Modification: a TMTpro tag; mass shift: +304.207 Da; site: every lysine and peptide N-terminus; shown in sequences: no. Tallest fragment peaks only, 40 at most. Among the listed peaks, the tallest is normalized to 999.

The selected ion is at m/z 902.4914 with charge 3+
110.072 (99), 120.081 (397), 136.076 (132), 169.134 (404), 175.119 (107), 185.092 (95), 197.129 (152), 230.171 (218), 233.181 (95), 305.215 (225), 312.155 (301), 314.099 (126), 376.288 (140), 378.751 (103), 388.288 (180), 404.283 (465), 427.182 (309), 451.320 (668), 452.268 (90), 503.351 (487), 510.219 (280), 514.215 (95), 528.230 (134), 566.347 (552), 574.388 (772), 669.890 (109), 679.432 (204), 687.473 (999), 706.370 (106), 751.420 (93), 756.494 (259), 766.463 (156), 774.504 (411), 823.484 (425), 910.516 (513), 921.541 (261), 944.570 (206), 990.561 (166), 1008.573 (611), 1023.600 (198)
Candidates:
1. VVALSM[Oxidation]SPVDDTFISGSLDK 0.99
Molecular formula: C107[13C]14H199N23[15N]4O39S
Monoisotopic mass: 2704.4490 Da
Cleavages seen: 14 of 19
Protein's organism: Homo sapiens
Measured neutral mass: 2704.452 Da
Order not shown by the fragments: P8-F13
Peak labels: 120.081 (immonium F); 169.134 (int. PV-CO); 185.092 (int. SP); 197.129 (int. PV); 305.215 (cleaved tag); 312.155 (int. PVD); 376.288 (a1); 404.283 (b1); 427.182 (int. PVDD); 451.320 (y1); 503.351 (b2); 528.230 (int. PVDDT); 566.347 (y2); 574.388 (b3); 679.432 (y3); 687.473 (b4); 756.494 (b5-H2O); 766.463 (y4); 774.504 (b5); 823.484 (y5); 910.516 (y6); 921.541 (b6); 944.570 (b7-CH4SO); 990.561 (b7-H2O); 1008.573 (b7); 1023.600 (y7)

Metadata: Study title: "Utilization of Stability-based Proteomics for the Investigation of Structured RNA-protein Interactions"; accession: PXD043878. In terms of species, the sample is from Homo sapiens. Conditions of this sample: strain: LNCaP; material: nuclear lysate. Peptides were generated by digestion with trypsin. Peptides were fragmented with HCD and the spectra were recorded on Orbitrap Exploris 480.